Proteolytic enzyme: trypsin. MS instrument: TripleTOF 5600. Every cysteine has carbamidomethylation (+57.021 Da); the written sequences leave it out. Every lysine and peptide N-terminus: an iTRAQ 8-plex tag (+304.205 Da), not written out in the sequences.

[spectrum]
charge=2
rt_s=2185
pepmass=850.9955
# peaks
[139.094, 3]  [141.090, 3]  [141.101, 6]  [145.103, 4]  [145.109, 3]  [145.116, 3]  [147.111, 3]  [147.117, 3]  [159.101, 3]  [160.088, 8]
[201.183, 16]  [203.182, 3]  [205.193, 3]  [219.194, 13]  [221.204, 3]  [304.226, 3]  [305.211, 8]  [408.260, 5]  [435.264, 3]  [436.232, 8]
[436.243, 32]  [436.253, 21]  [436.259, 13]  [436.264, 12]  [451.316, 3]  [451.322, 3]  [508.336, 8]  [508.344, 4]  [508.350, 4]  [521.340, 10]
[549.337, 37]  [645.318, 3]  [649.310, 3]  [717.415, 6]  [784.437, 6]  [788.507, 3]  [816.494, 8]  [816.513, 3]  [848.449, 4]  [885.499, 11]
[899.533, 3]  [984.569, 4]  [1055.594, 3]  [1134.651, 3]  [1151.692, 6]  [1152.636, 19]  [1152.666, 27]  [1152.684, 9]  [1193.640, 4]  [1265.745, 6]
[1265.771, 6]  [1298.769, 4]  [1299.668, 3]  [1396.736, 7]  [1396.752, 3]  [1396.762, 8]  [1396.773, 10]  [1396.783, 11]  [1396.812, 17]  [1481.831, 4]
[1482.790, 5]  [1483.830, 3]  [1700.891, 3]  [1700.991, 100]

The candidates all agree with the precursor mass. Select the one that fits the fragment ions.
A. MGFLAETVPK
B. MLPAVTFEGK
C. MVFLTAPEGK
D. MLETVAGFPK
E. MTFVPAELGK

Candidate B: MLPAVTFEGK. Matching the b and y ions to the spectrum gives 3 for A, 13 for B, 5 for C, 5 for D and 5 for E.

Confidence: firm, 99%
Peak identities:
305.211	intact tag
408.260	a1
436.253	b1
451.316	y1
508.336	y2
521.340	a2
549.337	b2
645.318	int(PAVTFE)
717.415	b4
784.437	y4
816.494	b5
885.499	y5
899.533	b6-H2O
984.569	y6
1055.594	y7
1134.651	y8-H2O
1152.666	y8
1193.640	b8
1265.745	y9
1700.991	precursor